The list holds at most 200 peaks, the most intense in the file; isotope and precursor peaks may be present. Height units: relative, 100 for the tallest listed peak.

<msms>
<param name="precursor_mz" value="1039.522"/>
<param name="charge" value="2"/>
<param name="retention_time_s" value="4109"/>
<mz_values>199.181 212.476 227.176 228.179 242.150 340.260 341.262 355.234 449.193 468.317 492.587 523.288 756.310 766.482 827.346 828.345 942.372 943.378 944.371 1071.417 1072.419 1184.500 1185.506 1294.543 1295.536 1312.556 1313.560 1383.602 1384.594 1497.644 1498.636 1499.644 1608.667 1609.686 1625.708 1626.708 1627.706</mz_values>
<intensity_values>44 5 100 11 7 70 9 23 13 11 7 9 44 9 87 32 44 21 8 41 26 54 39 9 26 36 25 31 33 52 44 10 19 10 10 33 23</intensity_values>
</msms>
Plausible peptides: {"ILIIQNAQLEDAGSYNC[Carbamidomethyl]R": "99%"}
Mods: carbamidomethylation on C17
Chemical formula: C88H144N26O30S
Explained intensity: 91%
Cleavages seen: 12 of 17
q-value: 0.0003
Protein: Titin (Ttn, A2ASS6)
Position in protein: 14307-14324
Observed mass: 2077.029 Da
Matched peaks:
ion	m/z
a2	199.181
b2	227.176
b2+i	228.179
internal-IQ	242.150
b3	340.260
b3+i	341.262
internal-IIQ	355.234
y3	449.193
internal-LIIQ	468.317
y6	756.310
b7	766.482
y7	827.346
y7+i	828.345
y8	942.372
y8+i	943.378
y9	1071.417
y9+i	1072.419
y10	1184.500
y10+i	1185.506
y11-H2O	1294.543
y11-NH3	1295.536
y11	1312.556
y11+i	1313.560
y12	1383.602
y12+i	1384.594
y13	1497.644
y13+i	1498.636
y13+2i	1499.644
y14-NH3	1608.667
y14	1625.708

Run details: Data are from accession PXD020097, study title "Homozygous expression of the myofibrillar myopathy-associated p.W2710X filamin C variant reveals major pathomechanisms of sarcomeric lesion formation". The specimen is from Mus musculus. The sample: material: soleus muscle fiber sarcoplasm, laser-microdissected; extract: tryptic digest. The enzyme used for digestion was trypsin. Acquisition instrument: Q Exactive.